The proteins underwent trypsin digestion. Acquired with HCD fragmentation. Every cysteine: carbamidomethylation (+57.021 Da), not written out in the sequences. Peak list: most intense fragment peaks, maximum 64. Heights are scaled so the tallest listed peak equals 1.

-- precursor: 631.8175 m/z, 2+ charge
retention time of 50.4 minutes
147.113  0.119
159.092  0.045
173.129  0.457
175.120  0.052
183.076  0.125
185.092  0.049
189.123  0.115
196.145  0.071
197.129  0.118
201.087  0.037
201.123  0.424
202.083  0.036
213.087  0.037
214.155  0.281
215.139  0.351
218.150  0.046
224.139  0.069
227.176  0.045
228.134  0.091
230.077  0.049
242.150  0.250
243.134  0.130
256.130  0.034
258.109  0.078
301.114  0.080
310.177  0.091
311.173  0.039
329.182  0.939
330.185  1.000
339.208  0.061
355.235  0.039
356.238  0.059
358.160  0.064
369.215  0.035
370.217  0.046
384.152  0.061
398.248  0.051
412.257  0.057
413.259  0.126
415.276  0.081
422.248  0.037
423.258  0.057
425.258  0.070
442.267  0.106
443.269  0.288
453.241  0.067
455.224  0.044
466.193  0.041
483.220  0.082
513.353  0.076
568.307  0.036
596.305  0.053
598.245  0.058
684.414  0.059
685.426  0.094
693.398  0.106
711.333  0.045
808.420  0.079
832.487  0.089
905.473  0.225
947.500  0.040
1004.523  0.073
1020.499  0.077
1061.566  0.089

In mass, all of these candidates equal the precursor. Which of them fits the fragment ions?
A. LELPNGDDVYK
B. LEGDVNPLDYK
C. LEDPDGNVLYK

Choice C (LEDPDGNVLYK).

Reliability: 99%
What each peak is: 147.113: y1, 215.139: a2, 243.134: b2, 310.177: y2, 358.160: b3, 423.258: y3, 453.241: y8 2+, 693.398: y6, 808.420: y7, 905.473: y8, 1020.499: y9